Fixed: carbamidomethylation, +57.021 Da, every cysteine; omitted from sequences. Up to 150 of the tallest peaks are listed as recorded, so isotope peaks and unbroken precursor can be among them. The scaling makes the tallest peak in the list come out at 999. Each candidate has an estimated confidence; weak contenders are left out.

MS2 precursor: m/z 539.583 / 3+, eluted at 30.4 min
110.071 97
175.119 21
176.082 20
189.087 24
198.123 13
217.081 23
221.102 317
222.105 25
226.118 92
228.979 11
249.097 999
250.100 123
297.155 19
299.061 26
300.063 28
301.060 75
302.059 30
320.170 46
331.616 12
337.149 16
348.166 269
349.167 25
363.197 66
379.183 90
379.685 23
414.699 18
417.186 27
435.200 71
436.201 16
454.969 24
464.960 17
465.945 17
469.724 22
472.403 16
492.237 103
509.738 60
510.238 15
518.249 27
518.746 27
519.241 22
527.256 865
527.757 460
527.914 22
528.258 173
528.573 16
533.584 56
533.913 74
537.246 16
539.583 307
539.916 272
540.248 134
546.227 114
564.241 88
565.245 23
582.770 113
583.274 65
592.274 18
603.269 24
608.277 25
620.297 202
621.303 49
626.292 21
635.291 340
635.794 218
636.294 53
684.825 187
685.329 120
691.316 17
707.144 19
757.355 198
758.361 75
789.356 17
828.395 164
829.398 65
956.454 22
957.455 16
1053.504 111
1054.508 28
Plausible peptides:
- (pyro)-QHVSEPQAHQESTR | 99%
Theoretical neutral mass: 1615.7339 Da | Intensity explained: 94% | Bonds covered: 11 of 13 | Organism: Homo sapiens
Peak annotations: 110.071 (imm H), 175.119 (y1+), 189.087 (ST internal), 198.123 (PQ-CO internal), 217.081 (SE internal), 221.102 (a2+), 222.105 (a2+ M+1), 226.118 (PQ internal), 249.097 (b2+), 250.100 (b2+ M+1), 297.155 (PQA internal), 320.170 (a3+), 348.166 (b3+), 349.167 (b3+ M+1), 363.197 (y3+), 379.183 (y6++), 379.685 (y6++ M+1), 414.699 (y7++), 417.186 (b4-H2O+), 435.200 (b4+), 436.201 (b4+ M+1), 469.724 (y8-H2O++), 492.237 (y4+), 518.249 (y9-H2O++), 518.746 (y9-H2O++ M+1), 527.256 (y9++), 527.757 (y9++ M+1), 528.258 (y9++ M+2), 533.584 (precursor-H2O+++), 533.913 (precursor-NH3+++), 539.583 (precursor+++), 539.916 (precursor+++ M+1), 540.248 (precursor+++ M+2), 546.227 (b5-H2O+), 564.241 (b5+), 565.245 (b5+ M+1), 582.770 (y10-H2O++), 583.274 (y10-H2O++ M+1), 603.269 (y5-NH3+), 620.297 (y5+), 621.303 (y5+ M+1), 626.292 (y11-H2O++), 635.291 (y11++), 635.794 (y11++ M+1), 636.294 (y11++ M+2), 684.825 (y12++), 685.329 (y12++ M+1), 691.316 (PQAHQE internal), 757.355 (y6+), 758.361 (y6+ M+1), 789.356 (b7+), 828.395 (y7+), 829.398 (y7+ M+1), 956.454 (y8+), 957.455 (y8+ M+1), 1053.504 (y9+), 1054.508 (y9+ M+1)

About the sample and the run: The sample material stems from Homo sapiens. The technique used to fragment the peptides was HCD.